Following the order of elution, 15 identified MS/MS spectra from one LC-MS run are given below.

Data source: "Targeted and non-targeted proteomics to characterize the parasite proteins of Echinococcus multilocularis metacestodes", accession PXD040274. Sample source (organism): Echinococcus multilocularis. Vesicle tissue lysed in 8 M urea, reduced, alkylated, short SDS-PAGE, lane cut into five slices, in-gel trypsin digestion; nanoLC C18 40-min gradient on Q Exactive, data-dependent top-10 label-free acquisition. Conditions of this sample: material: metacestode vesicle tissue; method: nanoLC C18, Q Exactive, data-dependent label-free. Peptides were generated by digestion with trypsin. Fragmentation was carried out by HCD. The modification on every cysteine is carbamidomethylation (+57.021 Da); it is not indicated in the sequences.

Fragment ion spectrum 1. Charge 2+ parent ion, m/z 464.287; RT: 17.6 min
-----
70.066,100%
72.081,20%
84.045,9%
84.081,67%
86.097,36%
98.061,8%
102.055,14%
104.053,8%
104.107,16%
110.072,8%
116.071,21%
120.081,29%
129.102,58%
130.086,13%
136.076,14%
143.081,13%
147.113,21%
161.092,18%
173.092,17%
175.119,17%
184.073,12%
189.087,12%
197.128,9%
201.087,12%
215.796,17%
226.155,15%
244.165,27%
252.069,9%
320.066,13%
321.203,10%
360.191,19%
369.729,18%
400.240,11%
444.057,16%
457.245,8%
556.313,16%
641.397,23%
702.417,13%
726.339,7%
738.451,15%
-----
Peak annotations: {"147.113": "y(1) +K", "244.165": "y(2) +P", "702.417": "y(6)", "400.240": "y(7)^2 +P", "226.155": "b(2) +KP", "129.102": "y(1)-18", "130.086": "y(1)-17", "360.191": "PVY internal", "457.245": "PPVY internal", "556.313": "PPVYV internal", "70.066": "imm P", "72.081": "imm V", "84.081": "imm K-17", "136.076": "imm Y"}
Hits: {"KPPVYVPK": "99%"}
Calculated monoisotopic mass: 926.5589 Da; Explained intensity: 51%; Taxon: Echinococcus multilocularis; Stretches of unproven order: P3-V6

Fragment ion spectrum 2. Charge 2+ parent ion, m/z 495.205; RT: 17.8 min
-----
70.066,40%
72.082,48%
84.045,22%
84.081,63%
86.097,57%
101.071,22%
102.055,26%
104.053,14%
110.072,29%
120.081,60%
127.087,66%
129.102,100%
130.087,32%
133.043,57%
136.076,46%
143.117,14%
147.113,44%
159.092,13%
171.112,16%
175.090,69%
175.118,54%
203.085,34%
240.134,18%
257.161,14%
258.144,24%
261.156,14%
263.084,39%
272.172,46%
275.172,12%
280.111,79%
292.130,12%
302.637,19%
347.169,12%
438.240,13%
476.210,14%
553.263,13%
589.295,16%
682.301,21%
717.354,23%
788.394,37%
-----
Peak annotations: {"147.113": "y(1) +K", "275.172": "y(2) +Q", "438.240": "y(3) +Y", "553.263": "y(4) +D", "682.301": "y(5) +E", "129.102": "y(1)-18", "130.087": "y(1)-17", "257.161": "y(2)-18", "258.144": "y(2)-17", "133.043": "a(1)", "280.111": "a(2)", "84.045": "imm E-18", "84.081": "imm K-17", "101.071": "imm Q", "102.055": "imm E", "120.081": "imm F", "136.076": "imm Y"}
Hits: {"CFEDYQK": "99%"}
Calculated monoisotopic mass: 988.3960 Da; Explained intensity: 48%; Taxon: Echinococcus multilocularis; Stretches of unproven order: C1-F2
Another precursor seems to contribute: AMAGAIEGDR [z=2] - y(1) 175.118, b(2) 203.085, y(3) 347.169, y(4) 476.210, y(5) 589.295, y(7) 717.354, y(8) 788.394

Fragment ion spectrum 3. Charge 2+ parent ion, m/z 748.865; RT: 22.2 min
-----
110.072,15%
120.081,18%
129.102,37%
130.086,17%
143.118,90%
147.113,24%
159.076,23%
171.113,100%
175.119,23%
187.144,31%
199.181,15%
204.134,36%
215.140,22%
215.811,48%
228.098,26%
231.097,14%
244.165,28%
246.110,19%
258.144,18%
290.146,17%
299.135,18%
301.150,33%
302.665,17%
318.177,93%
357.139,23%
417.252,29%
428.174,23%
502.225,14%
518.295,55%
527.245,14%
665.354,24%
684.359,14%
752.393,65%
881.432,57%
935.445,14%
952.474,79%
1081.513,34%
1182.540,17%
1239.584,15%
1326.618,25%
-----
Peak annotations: {"147.113": "y(1) +K", "204.134": "y(2) +G", "318.177": "y(3) +N", "518.295": "y(5) +TV", "752.393": "y(7) +SF", "881.432": "y(8) +E", "952.474": "y(9) +A", "1081.513": "y(10) +E", "1239.584": "y(12) +GT", "1326.618": "y(13) +S", "171.113": "b(2) +VA", "258.144": "b(3) +S", "129.102": "y(1)-18", "130.086": "y(1)-17", "301.150": "y(3)-17", "935.445": "y(9)-17", "527.245": "b(6)-18", "143.118": "a(2)", "159.076": "AS internal", "228.098": "SGT-18 internal", "231.097": "TE internal", "246.110": "SGT internal", "120.081": "imm F"}
Hits: {"VASGTEAESFTVNGK": "99%"}
Calculated monoisotopic mass: 1495.7155 Da; Explained intensity: 71%; Taxon: Echinococcus multilocularis; Stretches of unproven order: V1-A2, G4-T5, S9-F10, T11-V12

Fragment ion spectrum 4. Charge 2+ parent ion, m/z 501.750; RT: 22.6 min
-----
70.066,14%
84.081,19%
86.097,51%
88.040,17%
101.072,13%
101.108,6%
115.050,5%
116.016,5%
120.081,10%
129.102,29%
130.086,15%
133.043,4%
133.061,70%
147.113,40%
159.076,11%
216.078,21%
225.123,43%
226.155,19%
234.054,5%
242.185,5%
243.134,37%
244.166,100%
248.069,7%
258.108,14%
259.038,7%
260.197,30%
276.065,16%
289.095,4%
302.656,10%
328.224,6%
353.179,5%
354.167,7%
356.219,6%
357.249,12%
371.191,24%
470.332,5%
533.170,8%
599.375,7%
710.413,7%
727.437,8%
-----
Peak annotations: {"147.113": "y(1) +K", "244.166": "y(2) +P", "357.249": "y(3) +L", "470.332": "y(4) +L", "599.375": "y(5) +E", "727.437": "y(6) +Q", "276.065": "b(2) +DC", "533.170": "b(4) +QE", "129.102": "y(1)-18", "130.086": "y(1)-17", "226.155": "y(2)-18", "710.413": "y(6)-17", "88.040": "a(1)", "248.069": "a(2)", "225.123": "EL-18 internal", "243.134": "EL internal", "258.108": "QE internal", "289.095": "CQ internal", "353.179": "QEL-18 internal", "356.219": "ELL internal", "371.191": "QEL internal", "70.066": "imm P", "84.081": "imm K-17", "86.097": "imm L/I", "101.072": "imm Q", "101.108": "imm K", "133.043": "imm C(cam)"}
Hits: {"DCQELLPK": "99%"}
Calculated monoisotopic mass: 1001.4852 Da; Explained intensity: 73%; Taxon: Echinococcus multilocularis; Stretches of unproven order: D1-C2

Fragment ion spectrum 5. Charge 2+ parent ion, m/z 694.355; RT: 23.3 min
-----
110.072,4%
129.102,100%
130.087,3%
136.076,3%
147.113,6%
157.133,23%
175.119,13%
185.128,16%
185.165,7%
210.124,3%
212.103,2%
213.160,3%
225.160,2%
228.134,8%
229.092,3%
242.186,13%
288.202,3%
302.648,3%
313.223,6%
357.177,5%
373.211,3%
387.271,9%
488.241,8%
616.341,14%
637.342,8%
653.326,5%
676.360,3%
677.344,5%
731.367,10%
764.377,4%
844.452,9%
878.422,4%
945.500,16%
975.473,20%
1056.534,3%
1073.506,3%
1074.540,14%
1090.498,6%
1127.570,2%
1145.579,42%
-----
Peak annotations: {"147.113": "y(1) +K", "677.344": "y(6)", "764.377": "y(7) +S", "878.422": "y(8) +N", "975.473": "y(9) +P", "488.241": "y(9)^2", "1090.498": "y(10) +D", "185.128": "b(2) +AI", "129.102": "y(1)-18", "130.087": "y(1)-17", "157.133": "a(2)"}
Hits: {"AIIDPNSSNESLK": "99%"}
Calculated monoisotopic mass: 1386.6991 Da; Explained intensity: 47%; Taxon: Echinococcus multilocularis; Stretches of unproven order: A1-I2, S8-L12
Another precursor seems to contribute: LKAETIDNDVIR [z=2] - y(1) 175.119, b(2) 242.186, y(2) 288.202, b(3) 313.223, y(3) 387.271, y(5) 616.341, y(6) 731.367, y(7) 844.452, y(8) 945.500, y(9) 1074.540, y(10) 1145.579

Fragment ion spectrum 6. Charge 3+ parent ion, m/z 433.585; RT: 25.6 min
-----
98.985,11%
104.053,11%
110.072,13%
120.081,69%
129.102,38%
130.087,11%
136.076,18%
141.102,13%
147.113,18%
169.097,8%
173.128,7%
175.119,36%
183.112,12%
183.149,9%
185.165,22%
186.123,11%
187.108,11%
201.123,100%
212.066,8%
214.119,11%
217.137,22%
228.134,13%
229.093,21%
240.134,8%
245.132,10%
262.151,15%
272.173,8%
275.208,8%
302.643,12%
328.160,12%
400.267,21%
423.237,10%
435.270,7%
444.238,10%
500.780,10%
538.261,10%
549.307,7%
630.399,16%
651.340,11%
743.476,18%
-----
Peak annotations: {"147.113": "y(1) +K", "275.208": "y(2) +K", "630.399": "y(5) +NIQ", "743.476": "y(6) +I", "129.102": "y(1)-18", "130.087": "y(1)-17", "538.261": "b(5)-18", "651.340": "b(6)-18", "201.123": "a(2)", "328.160": "NNV internal"}
Hits: {"DLNNVINIQKK": "90%"}
Calculated monoisotopic mass: 1297.7354 Da; Explained intensity: 35%; Taxon: Echinococcus multilocularis; Stretches of unproven order: D1-V5, N7-Q9

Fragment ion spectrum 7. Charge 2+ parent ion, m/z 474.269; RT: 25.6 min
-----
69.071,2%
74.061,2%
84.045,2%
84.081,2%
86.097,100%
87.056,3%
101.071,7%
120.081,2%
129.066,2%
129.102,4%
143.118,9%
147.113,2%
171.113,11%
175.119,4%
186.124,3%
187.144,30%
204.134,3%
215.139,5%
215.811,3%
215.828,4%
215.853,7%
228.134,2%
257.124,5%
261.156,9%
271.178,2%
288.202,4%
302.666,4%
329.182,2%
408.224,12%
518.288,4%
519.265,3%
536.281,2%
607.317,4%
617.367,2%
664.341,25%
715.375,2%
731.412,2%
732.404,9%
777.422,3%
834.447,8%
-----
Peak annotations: {"147.113": "y(1) +K", "204.134": "y(2) +G", "261.156": "y(3) +G", "408.224": "y(4) +F", "536.281": "y(5) +Q", "607.317": "y(6) +A", "664.341": "y(7) +G", "777.422": "y(8) +I", "834.447": "y(9) +G", "171.113": "b(2) +LG", "129.102": "y(1)-18", "186.124": "y(2)-18", "143.118": "a(2)", "129.066": "GA internal", "228.134": "GIG internal", "257.124": "GAQ internal", "84.045": "imm Q-17", "84.081": "imm K-17", "86.097": "imm L/I", "101.071": "imm Q", "120.081": "imm F"}
Hits: {"LGIGAQFGGK": "99%"}
Calculated monoisotopic mass: 946.5236 Da; Explained intensity: 70%; Taxon: Echinococcus multilocularis; Stretches of unproven order: none

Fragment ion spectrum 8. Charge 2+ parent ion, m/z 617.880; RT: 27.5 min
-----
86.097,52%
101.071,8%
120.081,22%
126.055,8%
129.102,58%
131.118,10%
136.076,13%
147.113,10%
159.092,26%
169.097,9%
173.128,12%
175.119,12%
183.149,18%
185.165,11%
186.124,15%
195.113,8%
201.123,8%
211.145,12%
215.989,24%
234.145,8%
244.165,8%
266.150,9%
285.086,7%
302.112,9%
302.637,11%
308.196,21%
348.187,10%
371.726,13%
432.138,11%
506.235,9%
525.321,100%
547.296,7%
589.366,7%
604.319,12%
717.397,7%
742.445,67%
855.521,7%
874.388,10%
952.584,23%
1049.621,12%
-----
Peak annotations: {"147.113": "y(1) +K", "234.145": "y(2) +S", "348.187": "y(3) +N", "742.445": "y(7)", "371.726": "y(7)^2", "855.521": "y(8) +I", "952.584": "y(9) +P", "525.321": "y(10)^2 +P", "589.366": "y(11)^2 +K", "186.124": "b(2) +GK", "129.102": "y(1)-18", "169.097": "b(2)-17", "266.150": "b(3)-17", "183.149": "PI-28 internal", "195.113": "PP internal", "211.145": "PI internal", "308.196": "PPI internal", "86.097": "imm L/I"}
Hits: {"GKPPIPALLNSK": "99%"}
Calculated monoisotopic mass: 1233.7445 Da; Explained intensity: 64%; Taxon: Echinococcus multilocularis; Stretches of unproven order: P6-L9

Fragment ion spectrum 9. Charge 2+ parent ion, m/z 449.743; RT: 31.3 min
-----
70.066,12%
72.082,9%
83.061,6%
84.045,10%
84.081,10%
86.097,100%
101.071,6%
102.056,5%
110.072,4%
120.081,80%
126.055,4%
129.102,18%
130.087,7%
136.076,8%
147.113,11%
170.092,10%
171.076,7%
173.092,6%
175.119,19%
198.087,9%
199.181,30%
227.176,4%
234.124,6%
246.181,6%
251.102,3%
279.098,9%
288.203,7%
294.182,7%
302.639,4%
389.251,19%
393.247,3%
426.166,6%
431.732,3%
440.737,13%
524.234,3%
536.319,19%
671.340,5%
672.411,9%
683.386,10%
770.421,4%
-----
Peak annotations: {"175.119": "y(1) +R", "288.203": "y(2) +L", "389.251": "y(3) +T", "536.319": "y(4) +F", "683.386": "y(5) +F", "770.421": "y(6) +S", "198.087": "b(2)-18", "101.071": "a(1)", "440.737": "prec-18^2", "84.045": "imm Q-17", "86.097": "imm L/I", "120.081": "imm F"}
Hits: {"QSFFTLR": "99%"}
Calculated monoisotopic mass: 897.4709 Da; Explained intensity: 58%; Taxon: Echinococcus multilocularis; Stretches of unproven order: none

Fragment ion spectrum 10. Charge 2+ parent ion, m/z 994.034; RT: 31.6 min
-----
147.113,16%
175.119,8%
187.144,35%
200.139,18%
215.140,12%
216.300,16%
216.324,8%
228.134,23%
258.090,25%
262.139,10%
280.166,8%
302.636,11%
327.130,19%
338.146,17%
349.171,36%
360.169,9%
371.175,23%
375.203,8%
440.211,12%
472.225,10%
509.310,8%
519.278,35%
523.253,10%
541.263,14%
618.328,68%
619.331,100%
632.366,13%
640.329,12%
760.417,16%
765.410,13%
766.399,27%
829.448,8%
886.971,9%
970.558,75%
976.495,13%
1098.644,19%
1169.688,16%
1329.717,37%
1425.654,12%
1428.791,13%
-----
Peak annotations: {"147.113": "y(1) +K", "262.139": "y(2) +D", "349.171": "y(3) +S", "519.278": "y(5) +GI", "632.366": "y(6) +I", "760.417": "y(8) +GA", "970.558": "y(10) +PL", "1098.644": "y(11) +K", "1169.688": "y(12) +A", "1329.717": "y(13) +C", "1428.791": "y(14) +V", "765.410": "y(15)^2 +T", "829.448": "y(17)^2 +GA", "886.971": "y(18)^2 +D", "215.140": "b(2) +TL", "440.211": "b(5)-18", "541.263": "b(6)-18", "640.329": "b(7)-18", "187.144": "a(2)", "200.139": "AK internal", "360.169": "CAK internal", "509.310": "PLGAIG internal"}
Hits: {"TLDGATVCAKPLGAIGISDK": "99%"}
Calculated monoisotopic mass: 1986.0456 Da; Explained intensity: 52%; Taxon: Echinococcus multilocularis; Stretches of unproven order: T1-L2, G4-A5, P11-L12, G13-A14, G16-I17

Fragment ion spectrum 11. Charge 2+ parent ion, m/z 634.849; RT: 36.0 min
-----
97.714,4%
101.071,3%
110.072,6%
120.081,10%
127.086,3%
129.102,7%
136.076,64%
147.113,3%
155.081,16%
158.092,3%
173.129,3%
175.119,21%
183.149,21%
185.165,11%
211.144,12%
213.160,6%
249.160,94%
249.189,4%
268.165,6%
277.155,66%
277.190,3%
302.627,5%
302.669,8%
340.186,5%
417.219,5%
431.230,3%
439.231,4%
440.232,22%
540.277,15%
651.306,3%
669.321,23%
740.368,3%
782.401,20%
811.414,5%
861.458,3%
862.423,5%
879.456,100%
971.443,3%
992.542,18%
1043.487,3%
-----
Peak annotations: {"175.119": "y(1) +R", "439.231": "y(3) +TY", "540.277": "y(4) +T", "669.321": "y(5) +E", "782.401": "y(6) +L", "879.456": "y(7) +P", "440.232": "y(7)^2", "992.542": "y(8) +L", "277.155": "b(2) +YL", "158.092": "y(1)-17", "651.306": "y(5)-18", "862.423": "y(7)-17", "431.230": "y(7)-18^2", "249.160": "a(2)", "183.149": "LP-28 internal", "211.144": "LP internal", "340.186": "PLE internal", "136.076": "imm Y"}
Hits: {"YLLPLETTYR": "99%"}
Calculated monoisotopic mass: 1267.6812 Da; Explained intensity: 80%; Taxon: Echinococcus multilocularis; Stretches of unproven order: Y1-L2, T8-Y9

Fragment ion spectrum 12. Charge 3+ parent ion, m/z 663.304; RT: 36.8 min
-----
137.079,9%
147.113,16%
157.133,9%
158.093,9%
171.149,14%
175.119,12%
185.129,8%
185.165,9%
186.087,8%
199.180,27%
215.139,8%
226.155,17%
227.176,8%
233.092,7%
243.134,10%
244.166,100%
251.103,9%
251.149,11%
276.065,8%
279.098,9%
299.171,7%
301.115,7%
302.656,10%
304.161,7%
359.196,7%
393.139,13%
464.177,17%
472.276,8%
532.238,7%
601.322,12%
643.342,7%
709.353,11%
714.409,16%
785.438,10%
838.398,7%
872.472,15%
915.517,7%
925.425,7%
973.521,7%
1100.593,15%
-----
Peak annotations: {"147.113": "y(1) +K", "244.166": "y(2) +P", "359.196": "y(3) +D", "472.276": "y(4) +L", "601.322": "y(5) +E", "714.409": "y(6) +I", "785.438": "y(7) +A", "872.472": "y(8) +S", "973.521": "y(9) +T", "279.098": "b(2) +YD", "393.139": "b(3) +N", "464.177": "b(4) +A", "226.155": "y(2)-18", "251.103": "a(2)", "157.133": "AI-28 internal", "158.093": "NA-28 internal", "185.129": "AI internal", "186.087": "NA internal", "215.139": "IE-28 internal", "243.134": "IE internal", "276.065": "DC internal", "299.171": "NAI internal", "301.115": "DNA internal"}
Hits: {"YDNAIDCYTSAIELDPK": "99%"}
Calculated monoisotopic mass: 1986.8881 Da; Explained intensity: 65%; Taxon: Echinococcus multilocularis; Stretches of unproven order: Y1-D2, I5-Y8

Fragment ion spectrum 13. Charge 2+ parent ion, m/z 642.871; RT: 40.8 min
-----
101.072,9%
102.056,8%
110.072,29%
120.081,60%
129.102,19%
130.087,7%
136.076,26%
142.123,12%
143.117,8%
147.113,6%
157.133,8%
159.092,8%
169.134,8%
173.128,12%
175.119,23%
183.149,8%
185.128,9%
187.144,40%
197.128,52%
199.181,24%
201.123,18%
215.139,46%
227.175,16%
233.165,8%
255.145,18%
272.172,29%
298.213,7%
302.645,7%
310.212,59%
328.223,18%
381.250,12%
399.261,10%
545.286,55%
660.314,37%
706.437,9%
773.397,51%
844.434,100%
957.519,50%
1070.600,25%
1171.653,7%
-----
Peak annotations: {"175.119": "y(1) +R", "272.172": "y(2) +P", "545.286": "y(4) +CI", "660.314": "y(5) +D", "773.397": "y(6) +L", "844.434": "y(7) +A", "957.519": "y(8) +L", "1070.600": "y(9) +L", "1171.653": "y(10) +T", "215.139": "b(2) +IT", "328.223": "b(3) +L", "255.145": "y(2)-17", "197.128": "b(2)-18", "310.212": "b(3)-18", "187.144": "a(2)", "157.133": "LA-28 internal", "185.128": "LA internal", "199.181": "LL-28 internal", "227.175": "LL internal", "298.213": "LLA internal", "399.261": "TLLA internal"}
Hits: {"ITLLALDCIPR": "99%"}
Calculated monoisotopic mass: 1283.7271 Da; Explained intensity: 71%; Taxon: Echinococcus multilocularis; Stretches of unproven order: C8-I9

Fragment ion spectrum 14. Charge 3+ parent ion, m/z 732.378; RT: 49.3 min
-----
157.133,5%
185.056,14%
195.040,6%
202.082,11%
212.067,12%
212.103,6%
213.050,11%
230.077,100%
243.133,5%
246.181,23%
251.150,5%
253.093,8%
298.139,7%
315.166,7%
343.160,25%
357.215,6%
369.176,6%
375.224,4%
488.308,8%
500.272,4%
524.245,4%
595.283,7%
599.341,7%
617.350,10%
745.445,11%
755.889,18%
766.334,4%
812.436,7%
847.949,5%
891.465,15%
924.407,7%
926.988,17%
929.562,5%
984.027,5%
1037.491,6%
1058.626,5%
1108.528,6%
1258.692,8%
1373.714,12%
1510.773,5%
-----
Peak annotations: {"246.181": "y(2) +VK", "375.224": "y(3) +E", "488.308": "y(4) +L", "617.350": "y(5) +E", "745.445": "y(6) +K", "929.562": "y(8) +AL", "1258.692": "y(11) +AEE", "1373.714": "y(12) +D", "1510.773": "y(13) +H", "755.889": "y(13)^2", "812.436": "y(14)^2 +L", "847.949": "y(15)^2 +A", "891.465": "y(16)^2 +S", "926.988": "y(17)^2 +A", "230.077": "b(2) +DN", "343.160": "b(3) +L", "357.215": "y(3)-18", "599.341": "y(5)-18", "212.067": "b(2)-18", "213.050": "b(2)-17", "202.082": "a(2)", "315.166": "a(3)", "243.133": "EL internal", "251.150": "LH internal", "253.093": "HD internal", "500.272": "KELE internal"}
Hits: {"DNLASALHDAEEALKELEVK": "99%"}
Calculated monoisotopic mass: 2194.1117 Da; Explained intensity: 79%; Taxon: Echinococcus multilocularis; Stretches of unproven order: D1-N2, A10-E12, A13-L14, V19-K20

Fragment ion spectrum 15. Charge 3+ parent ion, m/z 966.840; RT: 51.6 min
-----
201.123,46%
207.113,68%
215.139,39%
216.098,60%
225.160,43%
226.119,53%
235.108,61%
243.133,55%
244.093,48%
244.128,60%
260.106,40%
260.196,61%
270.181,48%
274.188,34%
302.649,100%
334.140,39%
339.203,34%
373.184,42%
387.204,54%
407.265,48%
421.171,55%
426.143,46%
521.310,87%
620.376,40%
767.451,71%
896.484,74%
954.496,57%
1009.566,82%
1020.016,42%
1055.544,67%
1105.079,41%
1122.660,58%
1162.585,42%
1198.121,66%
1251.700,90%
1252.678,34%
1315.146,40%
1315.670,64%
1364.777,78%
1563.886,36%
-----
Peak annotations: {"260.196": "y(2) +LK", "407.265": "y(3) +F", "521.310": "y(4) +N", "620.376": "y(5) +V", "767.451": "y(6) +F", "896.484": "y(7) +E", "1009.566": "y(8) +I", "1122.660": "y(9) +I", "1251.700": "y(10) +E", "1364.777": "y(11) +L", "1563.886": "y(13) +AK", "1020.016": "y(17)^2", "1055.544": "y(18)^2 +A", "1105.079": "y(19)^2 +V", "1162.585": "y(20)^2 +D", "1198.121": "y(21)^2 +A", "1315.146": "y(23)^2 +SF", "270.181": "b(3) +IGV", "339.203": "b(4)-18", "207.113": "SF-28 internal", "215.139": "LE-28 internal", "226.119": "GVS-18 internal", "235.108": "SF internal", "243.133": "LE internal", "244.128": "GVS internal", "334.140": "FAD internal", "421.171": "SFAD internal"}
Hits: {"IGVSFADVAGCEEAKLEIIEFVNFLK": "99%"}
Calculated monoisotopic mass: 2897.4885 Da; Explained intensity: 70%; Taxon: Echinococcus multilocularis; Stretches of unproven order: I1-V3, S4-F5, G10-E13, A14-K15, L25-K26